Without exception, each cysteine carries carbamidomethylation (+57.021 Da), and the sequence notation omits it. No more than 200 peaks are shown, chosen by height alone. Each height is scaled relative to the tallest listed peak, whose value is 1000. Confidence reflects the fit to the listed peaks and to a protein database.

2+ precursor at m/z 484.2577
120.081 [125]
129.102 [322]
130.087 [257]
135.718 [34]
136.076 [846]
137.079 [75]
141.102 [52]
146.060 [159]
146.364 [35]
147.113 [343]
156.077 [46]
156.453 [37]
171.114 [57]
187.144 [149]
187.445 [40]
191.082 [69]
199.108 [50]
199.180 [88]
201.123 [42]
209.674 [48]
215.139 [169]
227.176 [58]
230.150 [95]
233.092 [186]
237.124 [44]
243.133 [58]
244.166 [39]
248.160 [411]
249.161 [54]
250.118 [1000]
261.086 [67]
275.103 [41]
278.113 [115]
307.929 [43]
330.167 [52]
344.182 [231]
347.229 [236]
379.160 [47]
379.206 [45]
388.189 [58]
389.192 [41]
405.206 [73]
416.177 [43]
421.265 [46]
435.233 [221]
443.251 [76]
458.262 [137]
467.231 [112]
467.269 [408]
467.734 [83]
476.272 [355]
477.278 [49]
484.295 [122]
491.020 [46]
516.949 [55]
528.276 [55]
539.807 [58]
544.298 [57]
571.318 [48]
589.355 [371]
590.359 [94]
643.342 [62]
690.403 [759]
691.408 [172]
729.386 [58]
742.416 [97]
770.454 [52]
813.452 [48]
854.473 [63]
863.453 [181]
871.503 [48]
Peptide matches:
- NYTIEVTK, probability 99%
Modifications: none | Explained intensity: 66% | Species: Trichoplusia ni
Annotated peaks: 129.10 (y1-H2O) | 130.09 (y1-NH3) | 136.08 (immonium Y) | 137.08 (immonium Y isotope) | 147.11 (y1) | 187.14 (int(TI-CO)) | 201.12 (int(VT)) | 215.14 (int(TI)) | 230.15 (y2-H2O) | 243.13 (int(IE)) | 248.16 (y2) | 249.16 (y2 isotope) | 250.12 (a2) | 261.09 (b2-NH3) | 278.11 (b2) | 330.17 (int(EVT)) | 344.18 (int(TIE)) | 347.23 (y3) | 379.16 (b3) | 443.25 (int(TIEV)) | 458.26 (y4-H2O) | 476.27 (y4) | 477.28 (y4 isotope) | 589.36 (y5) | 590.36 (y5 isotope) | 690.40 (y6) | 691.41 (y6 isotope)

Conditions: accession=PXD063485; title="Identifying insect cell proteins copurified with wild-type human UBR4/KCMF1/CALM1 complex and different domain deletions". This sample is of Trichoplusia ni origin. The sample: strain: High Five cells; material: purified recombinant human UBR4/KCMF1/CALM1 complex with copurified insect proteins; extract: HisTrap affinity and size-exclusion purification. Digestion: trypsin. The fragmentation method was HCD, and the measurements were made on Orbitrap Exploris 480.